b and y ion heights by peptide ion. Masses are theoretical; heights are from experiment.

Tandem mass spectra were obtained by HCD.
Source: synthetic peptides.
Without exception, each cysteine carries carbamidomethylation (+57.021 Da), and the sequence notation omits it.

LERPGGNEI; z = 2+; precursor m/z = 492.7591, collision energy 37
BEGIN PEAKS
#1 (132.102) 43 "y1"
#2 (243.134) 36 "b2"
#3 (261.145) 1 "y2"
#4 (362.690) 4 "b7++"
#5 (399.235) 42 "b3"
#6 (553.309) 3 "b5"
#7 (586.283) 6 "y6"
#8 (610.331) 25 "b6"
#9 (724.374) 100 "b7"
#10 (742.384) 23 "y7"
#11 (853.416) 48 "b8"
#12 (871.427) 21 "y8"
END PEAKS

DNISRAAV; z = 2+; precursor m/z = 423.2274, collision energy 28
BEGIN PEAKS
#1 (118.086) 21 "y1"
#2 (189.123) 7 "y2"
#3 (230.077) 76 "b2"
#4 (308.692) 2 "y6++"
#5 (329.169) 3 "b6++"
#6 (343.161) 4 "b3"
#7 (364.688) 3 "b7++"
#8 (416.262) 14 "y4"
#9 (503.294) 100 "y5"
#10 (586.294) 4 "b5"
#11 (616.378) 61 "y6"
#12 (657.331) 6 "b6"
#13 (728.369) 13 "b7"
#14 (730.421) 4 "y7"
END PEAKS

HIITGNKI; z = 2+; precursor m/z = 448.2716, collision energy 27
BEGIN PEAKS
#1 (132.102) 9 "y1"
#2 (251.150) 100 "b2"
#3 (260.197) 19 "y2"
#4 (364.234) 27 "b3"
#5 (382.724) 5 "b7++"
#6 (431.261) 11 "y4"
#7 (465.282) 13 "b4"
#8 (522.303) 20 "b5"
#9 (532.309) 24 "y5"
#10 (636.346) 42 "b6"
#11 (645.393) 84 "y6"
#12 (758.477) 28 "y7"
#13 (764.441) 11 "b7"
END PEAKS

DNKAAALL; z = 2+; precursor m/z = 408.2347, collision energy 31
BEGIN PEAKS
#1 (132.102) 100 "y1"
#2 (245.186) 15 "y2"
#3 (358.172) 11 "b3"
#4 (429.209) 23 "b4"
#5 (500.246) 26 "b5"
#6 (571.283) 58 "b6"
#7 (684.367) 9 "b7"
END PEAKS

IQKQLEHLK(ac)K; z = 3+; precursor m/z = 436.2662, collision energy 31
BEGIN PEAKS
#1 (147.113) 100 "y1"
#2 (159.113) 3 "y2++"
#3 (242.150) 22 "b2"
#4 (317.218) 46 "y2"
#5 (370.245) 2 "b3"
#6 (430.302) 27 "y3"
#7 (469.277) 4 "y7++"
#8 (533.324) 35 "y8++"
#9 (567.361) 25 "y4"
#10 (597.354) 9 "y9++"
#11 (696.404) 11 "y5"
#12 (809.488) 22 "y6"
#13 (877.489) 3 "b7"
#14 (937.547) 13 "y7"
END PEAKS

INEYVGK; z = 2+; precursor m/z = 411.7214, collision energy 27
BEGIN PEAKS
#1 (147.113) 9 "y1"
#2 (204.134) 32 "y2"
#3 (228.134) 15 "b2"
#4 (303.203) 29 "y3"
#5 (357.177) 5 "b3"
#6 (466.266) 20 "y4"
#7 (595.309) 36 "y5"
#8 (709.352) 100 "y6"
END PEAKS

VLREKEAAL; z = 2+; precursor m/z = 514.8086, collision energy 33
BEGIN PEAKS
#1 (132.102) 39 "y1"
#2 (203.139) 51 "y2"
#3 (213.160) 12 "b2"
#4 (274.176) 5 "y3"
#5 (313.703) 5 "b5++"
#6 (369.261) 10 "b3"
#7 (378.224) 30 "b6++"
#8 (403.219) 1 "y4"
#9 (408.732) 3 "y7++"
#10 (413.743) 100 "b7++"
#11 (449.261) 91 "b8++"
#12 (465.274) 5 "y8++"
#13 (498.303) 14 "b4"
#14 (531.314) 3 "y5"
#15 (626.398) 44 "b5"
#16 (660.356) 3 "y6"
#17 (755.441) 62 "b6"
#18 (816.457) 12 "y7"
#19 (826.478) 61 "b7"
#20 (897.515) 27 "b8"
#21 (929.541) 6 "y8"
END PEAKS

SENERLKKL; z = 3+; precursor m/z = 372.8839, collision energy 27
BEGIN PEAKS
#1 (132.102) 7 "y1"
#2 (217.082) 18 "b2"
#3 (260.197) 22 "y2"
#4 (329.242) 4 "y5++"
#5 (388.292) 3 "y3"
#6 (393.763) 9 "y6++"
#7 (450.785) 100 "y7++"
#8 (493.275) 6 "b8++"
#9 (501.376) 1 "y4"
#10 (515.306) 44 "y8++"
#11 (616.269) 1 "b5"
#12 (657.477) 2 "y5"
#13 (786.520) 2 "y6"
#14 (857.448) 5 "b7"
END PEAKS

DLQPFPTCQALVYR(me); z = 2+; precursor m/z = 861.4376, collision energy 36
BEGIN PEAKS
#1 (189.135) 13 "y1"
#2 (229.118) 24 "b2"
#3 (352.198) 8 "y2"
#4 (357.177) 9 "b3"
#5 (451.266) 8 "y3"
#6 (454.230) 4 "b4"
#7 (462.242) 3 "y7++"
#8 (561.292) 32 "y9++"
#9 (564.350) 9 "y4"
#10 (634.826) 6 "y10++"
#11 (635.388) 13 "y5"
#12 (683.353) 1 "y11++"
#13 (763.446) 14 "y6"
#14 (923.477) 24 "y7"
#15 (1024.524) 20 "y8"
#16 (1121.577) 100 "y9"
#17 (1268.646) 14 "y10"
#18 (1365.698) 70 "y11"
END PEAKS